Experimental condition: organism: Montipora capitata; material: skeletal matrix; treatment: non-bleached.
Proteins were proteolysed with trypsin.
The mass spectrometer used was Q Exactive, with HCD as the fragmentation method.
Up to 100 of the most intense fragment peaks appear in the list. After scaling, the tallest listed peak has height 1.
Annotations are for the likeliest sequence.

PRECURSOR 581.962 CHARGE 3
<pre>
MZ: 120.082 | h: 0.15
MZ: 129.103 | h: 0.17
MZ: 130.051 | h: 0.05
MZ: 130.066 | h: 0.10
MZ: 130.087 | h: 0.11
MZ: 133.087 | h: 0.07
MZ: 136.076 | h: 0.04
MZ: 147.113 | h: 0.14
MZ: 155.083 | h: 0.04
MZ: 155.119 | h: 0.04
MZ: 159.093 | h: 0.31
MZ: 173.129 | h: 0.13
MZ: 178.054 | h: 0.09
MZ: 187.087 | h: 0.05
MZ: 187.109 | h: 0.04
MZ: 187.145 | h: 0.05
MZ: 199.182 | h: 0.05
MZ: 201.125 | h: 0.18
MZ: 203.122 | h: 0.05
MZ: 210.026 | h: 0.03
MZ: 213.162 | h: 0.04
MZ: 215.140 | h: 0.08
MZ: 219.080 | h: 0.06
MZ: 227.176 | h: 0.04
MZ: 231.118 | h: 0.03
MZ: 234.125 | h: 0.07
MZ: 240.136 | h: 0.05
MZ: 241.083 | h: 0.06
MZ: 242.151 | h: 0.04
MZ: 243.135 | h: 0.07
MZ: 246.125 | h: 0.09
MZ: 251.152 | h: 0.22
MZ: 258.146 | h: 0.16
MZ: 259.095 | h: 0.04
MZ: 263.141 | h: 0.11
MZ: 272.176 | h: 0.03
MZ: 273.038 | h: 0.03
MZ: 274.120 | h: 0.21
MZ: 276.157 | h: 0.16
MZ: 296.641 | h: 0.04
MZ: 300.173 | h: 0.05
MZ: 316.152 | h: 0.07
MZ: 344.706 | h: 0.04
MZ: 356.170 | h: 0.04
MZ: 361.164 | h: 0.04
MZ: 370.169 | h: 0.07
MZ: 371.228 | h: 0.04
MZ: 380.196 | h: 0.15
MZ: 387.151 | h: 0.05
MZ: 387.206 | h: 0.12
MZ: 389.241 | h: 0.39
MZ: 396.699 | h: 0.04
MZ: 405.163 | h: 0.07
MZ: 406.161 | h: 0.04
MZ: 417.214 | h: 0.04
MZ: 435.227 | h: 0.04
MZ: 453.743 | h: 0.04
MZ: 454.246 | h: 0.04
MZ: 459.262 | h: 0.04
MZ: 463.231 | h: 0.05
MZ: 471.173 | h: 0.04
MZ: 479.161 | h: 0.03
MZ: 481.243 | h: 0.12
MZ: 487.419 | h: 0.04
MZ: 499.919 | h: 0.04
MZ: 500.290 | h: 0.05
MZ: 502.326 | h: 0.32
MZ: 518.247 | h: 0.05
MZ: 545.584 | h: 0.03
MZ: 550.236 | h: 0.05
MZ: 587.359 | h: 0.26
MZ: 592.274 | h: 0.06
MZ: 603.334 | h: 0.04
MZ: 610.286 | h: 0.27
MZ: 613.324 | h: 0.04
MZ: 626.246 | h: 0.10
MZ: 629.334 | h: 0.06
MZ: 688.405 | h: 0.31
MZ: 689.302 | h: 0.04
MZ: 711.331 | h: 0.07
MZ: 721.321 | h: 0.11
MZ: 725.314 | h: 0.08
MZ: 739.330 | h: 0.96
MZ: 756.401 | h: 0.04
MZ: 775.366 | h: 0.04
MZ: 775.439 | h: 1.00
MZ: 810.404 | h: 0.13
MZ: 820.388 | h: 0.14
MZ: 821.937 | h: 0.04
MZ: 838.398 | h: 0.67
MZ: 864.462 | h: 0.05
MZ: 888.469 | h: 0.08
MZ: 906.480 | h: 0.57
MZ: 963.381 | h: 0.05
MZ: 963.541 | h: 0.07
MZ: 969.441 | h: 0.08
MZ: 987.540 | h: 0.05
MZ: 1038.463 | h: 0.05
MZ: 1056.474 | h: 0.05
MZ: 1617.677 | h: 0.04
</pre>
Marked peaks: [(147.113, "y1 +K"), (276.157, "y2 +E"), (389.241, "y3 +L"), (502.326, "y4 +I"), (688.405, "y5 +W"), (344.706, "y5++"), (775.439, "y6 +S"), (906.480, "y7 +M"), (453.743, "y7++"), (251.152, "b2 +LH"), (380.196, "b3 +E"), (481.243, "b4 +T"), (610.286, "b5 +E"), (739.330, "b6 +E"), (370.169, "b6++"), (838.398, "b7 +V"), (969.441, "b8 +M"), (1056.474, "b9 +S"), (129.103, "y1-H2O"), (130.087, "y1-NH3"), (258.146, "y2-H2O"), (371.228, "y3-H2O"), (888.469, "y7-H2O"), (987.540, "y8-H2O"), (463.231, "b4-H2O"), (592.274, "b5-H2O"), (296.641, "b5-H2O++"), (721.321, "b6-H2O"), (361.164, "b6-H2O++"), (820.388, "b7-H2O"), (1038.463, "b9-H2O"), (711.331, "a6"), (810.404, "a7"), (199.182, "int(IL-CO)"), (203.122, "int(VM-CO)"), (215.140, "int(LE-CO)"), (219.080, "int(MS)"), (227.176, "int(IL)"), (231.118, "int(VM)"), (241.083, "int(EE-H2O)"), (243.135, "int(LE)"), (246.125, "int(SW-CO)"), (259.095, "int(EE)"), (272.176, "int(WI-CO)"), (274.120, "int(SW)"), (300.173, "int(WI)"), (387.151, "int(MSW-H2O)"), (387.206, "int(SWI)"), (405.163, "int(MSW)"), (500.290, "int(SWIL)"), (518.247, "int(MSWI)"), (159.093, "imm W"), (454.246, "y7++ iso1")]
Likeliest peptide: LHETEEVMSWILEK (confidence 0.99)
Modifications: none
Chemical formula: C78H122N18O25S
Backbone bonds with an ion: 12 of 13
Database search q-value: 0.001
Observed mass: 1742.864 Da
Specificity: one end was not made by the enzyme
Residues whose order the peaks leave open: L1-H2